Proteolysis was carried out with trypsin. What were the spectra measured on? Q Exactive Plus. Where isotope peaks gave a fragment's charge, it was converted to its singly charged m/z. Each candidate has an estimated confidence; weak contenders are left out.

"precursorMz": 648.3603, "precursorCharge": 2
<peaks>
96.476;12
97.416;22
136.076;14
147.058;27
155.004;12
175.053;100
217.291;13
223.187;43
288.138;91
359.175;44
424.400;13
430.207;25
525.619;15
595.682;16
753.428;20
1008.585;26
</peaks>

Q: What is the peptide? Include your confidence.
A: (carb)-MLAAILQDHKL
Estimated confidence: 90%
Alternative assignments: -

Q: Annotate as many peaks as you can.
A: [(147.058, "a1"), (175.053, "b1"), (288.138, "b2"), (359.175, "b3"), (430.207, "b4"), (753.428, "y6"), (1008.585, "y9")]

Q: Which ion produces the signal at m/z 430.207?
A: The peak at m/z 430.207 is the ion b4, which here means the first 4 residues (MLAA), charge 1+.

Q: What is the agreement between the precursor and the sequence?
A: The calculated m/z comes out at 648.3606, for an error of -0.5 ppm.